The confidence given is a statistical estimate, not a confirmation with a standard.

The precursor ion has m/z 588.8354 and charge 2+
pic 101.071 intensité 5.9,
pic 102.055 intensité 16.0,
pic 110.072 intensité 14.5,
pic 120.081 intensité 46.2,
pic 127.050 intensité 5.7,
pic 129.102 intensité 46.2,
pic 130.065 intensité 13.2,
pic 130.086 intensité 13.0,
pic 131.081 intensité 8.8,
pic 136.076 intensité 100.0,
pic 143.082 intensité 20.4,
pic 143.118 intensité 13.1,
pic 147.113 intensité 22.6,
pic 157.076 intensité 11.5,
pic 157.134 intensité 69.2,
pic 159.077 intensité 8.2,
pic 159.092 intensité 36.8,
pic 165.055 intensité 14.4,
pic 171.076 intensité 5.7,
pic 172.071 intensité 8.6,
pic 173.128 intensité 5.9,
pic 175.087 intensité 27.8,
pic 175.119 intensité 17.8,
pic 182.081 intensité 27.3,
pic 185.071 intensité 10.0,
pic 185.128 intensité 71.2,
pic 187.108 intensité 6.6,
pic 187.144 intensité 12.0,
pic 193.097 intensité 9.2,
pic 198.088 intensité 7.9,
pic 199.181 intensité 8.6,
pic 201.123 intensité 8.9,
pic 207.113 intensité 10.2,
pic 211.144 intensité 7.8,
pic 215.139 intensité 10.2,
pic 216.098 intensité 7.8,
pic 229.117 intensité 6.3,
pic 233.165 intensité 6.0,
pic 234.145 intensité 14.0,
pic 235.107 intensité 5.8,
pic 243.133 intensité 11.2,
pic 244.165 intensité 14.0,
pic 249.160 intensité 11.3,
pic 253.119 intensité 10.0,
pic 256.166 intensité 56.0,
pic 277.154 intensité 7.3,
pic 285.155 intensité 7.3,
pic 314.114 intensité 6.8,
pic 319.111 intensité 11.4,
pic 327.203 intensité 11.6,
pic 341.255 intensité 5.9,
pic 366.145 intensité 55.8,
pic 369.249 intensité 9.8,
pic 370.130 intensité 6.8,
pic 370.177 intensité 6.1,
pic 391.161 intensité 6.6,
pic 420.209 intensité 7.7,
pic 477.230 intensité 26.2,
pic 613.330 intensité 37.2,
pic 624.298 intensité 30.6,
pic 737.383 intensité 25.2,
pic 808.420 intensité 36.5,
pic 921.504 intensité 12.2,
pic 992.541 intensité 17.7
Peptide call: ALALALFGGESK [high]
Monoisotopic mass: 1175.6550 Da
Intensity explained: 45%
Bonds covered: 9 of 11
Protein: DNA replication licensing factor Mcm2 (Mcm2, P49735)
Organism: Drosophila melanogaster
Observed mass: 1175.656 Da
Peak assignments:
* 185.13 = b2
* 157.13 = a2
* 256.17 = b3
* 120.08 = immonium F
* 129.10 = y1-H2O
* 808.42 = y8
* 624.30 = y6
* 477.23 = y5
* 737.38 = y7
* 147.11 = y1
* 992.54 = y10
* 102.06 = immonium E
* 234.15 = y2
* 130.09 = y1-NH3
* 921.50 = y9
* 369.25 = b4
* 420.21 = y4
* 391.16 = internal FGGE
* 341.26 = a4

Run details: The sample was obtained from Drosophila melanogaster. The proteins had been digested by trypsin. Instrument: Q Exactive (fragmentation by HCD).